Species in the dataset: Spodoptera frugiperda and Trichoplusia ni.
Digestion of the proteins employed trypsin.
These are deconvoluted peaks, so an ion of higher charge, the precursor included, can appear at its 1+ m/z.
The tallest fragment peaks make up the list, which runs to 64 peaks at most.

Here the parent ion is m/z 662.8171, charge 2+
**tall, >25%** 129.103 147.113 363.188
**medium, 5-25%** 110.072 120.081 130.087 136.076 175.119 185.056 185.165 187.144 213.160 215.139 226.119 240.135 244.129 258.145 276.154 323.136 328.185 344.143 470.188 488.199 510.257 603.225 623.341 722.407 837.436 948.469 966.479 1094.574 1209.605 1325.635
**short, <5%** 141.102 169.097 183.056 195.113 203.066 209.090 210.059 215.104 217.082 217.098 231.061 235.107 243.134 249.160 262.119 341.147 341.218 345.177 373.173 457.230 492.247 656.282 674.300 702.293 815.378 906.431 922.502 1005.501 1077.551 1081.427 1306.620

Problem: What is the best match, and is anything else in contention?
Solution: DDKEDVLFSEK
Confidence in the match: very high, 99%

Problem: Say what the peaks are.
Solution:
- F immonium, 120.081
- y1-H2O, 129.103
- y1-NH3, 130.087
- y1, 147.113
- internal-VL-CO, 185.165
- a2, 203.066
- internal-VL, 213.160
- internal-DV, 215.104
- internal-SE, 217.082
- internal-FS-H2O, 217.098
- b2, 231.061
- internal-FS, 235.107
- internal-DK, 244.129
- y2-H2O, 258.145
- y2, 276.154
- internal-DVL, 328.185
- b3-H2O, 341.147
- internal-EDV, 344.143
- y3-H2O, 345.177
- y3, 363.188
- internal-DKE, 373.173
- internal-EDVL, 457.230
- b4-H2O, 470.188
- b4, 488.199
- y4-H2O, 492.247
- y4, 510.257
- b5, 603.225
- y5, 623.341
- a6, 674.300
- b6, 702.293
- y6, 722.407
- b7, 815.378
- y7, 837.436
- y8-H2O, 948.469
- y8, 966.479
- y9-NH3, 1077.551
- y9, 1094.574
- y10, 1209.605

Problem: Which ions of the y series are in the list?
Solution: y1, y2, y3, y4, y5, y6, y7, y8, y9 and y10.

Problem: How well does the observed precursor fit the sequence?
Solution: A theoretical m/z of 662.8170 puts the error at +0.2 ppm.

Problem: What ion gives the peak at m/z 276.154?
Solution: The peak at m/z 276.154 is the ion y2, which here means the last 2 residues (EK), charge 1+.

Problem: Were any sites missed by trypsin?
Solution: 1 left uncut: after K3.